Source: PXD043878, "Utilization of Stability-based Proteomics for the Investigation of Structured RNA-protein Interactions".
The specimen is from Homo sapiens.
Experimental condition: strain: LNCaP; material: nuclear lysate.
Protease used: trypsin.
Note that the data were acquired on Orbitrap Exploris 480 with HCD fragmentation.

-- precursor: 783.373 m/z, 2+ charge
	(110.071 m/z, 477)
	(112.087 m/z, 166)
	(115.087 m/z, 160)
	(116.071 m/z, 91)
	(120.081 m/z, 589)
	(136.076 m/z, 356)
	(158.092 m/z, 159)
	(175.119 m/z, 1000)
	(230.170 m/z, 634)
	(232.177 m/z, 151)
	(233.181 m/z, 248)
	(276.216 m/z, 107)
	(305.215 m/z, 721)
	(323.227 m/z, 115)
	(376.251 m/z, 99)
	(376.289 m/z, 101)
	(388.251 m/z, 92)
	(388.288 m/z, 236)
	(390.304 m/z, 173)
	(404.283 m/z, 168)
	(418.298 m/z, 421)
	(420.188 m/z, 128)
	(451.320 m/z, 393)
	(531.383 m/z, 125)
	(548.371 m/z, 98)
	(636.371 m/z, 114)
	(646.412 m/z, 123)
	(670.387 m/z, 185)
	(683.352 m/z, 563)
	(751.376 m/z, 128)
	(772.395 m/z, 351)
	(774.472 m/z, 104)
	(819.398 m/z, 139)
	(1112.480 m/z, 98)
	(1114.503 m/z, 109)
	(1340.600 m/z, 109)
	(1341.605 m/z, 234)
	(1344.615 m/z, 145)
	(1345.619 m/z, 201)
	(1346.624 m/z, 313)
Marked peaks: 112.087 [Imm-R-NH3], 120.081 [Imm-F], 158.092 [y1-NH3], 175.119 [y1], 305.215 [intact tag], 420.188 [y3-NH3], 683.352 [y5], 751.376 [precursor-CH4SO++], 819.398 [b5-CH4SO], 1114.503 [y9]
Hits:
- (+304.21)-M(+15.99)ANMDFVFDR, probability 85%
Elemental formula: C62[13C]7H105N15[15N]2O20S2; Calculated mass: 1564.7339 Da; Intensity explained: 37%; Bonds covered: 3 of 9; Protein: Cap-specific mRNA (nucleoside-2'-O-)-methyltransferase 1 (CMTR1, Q8N1G2)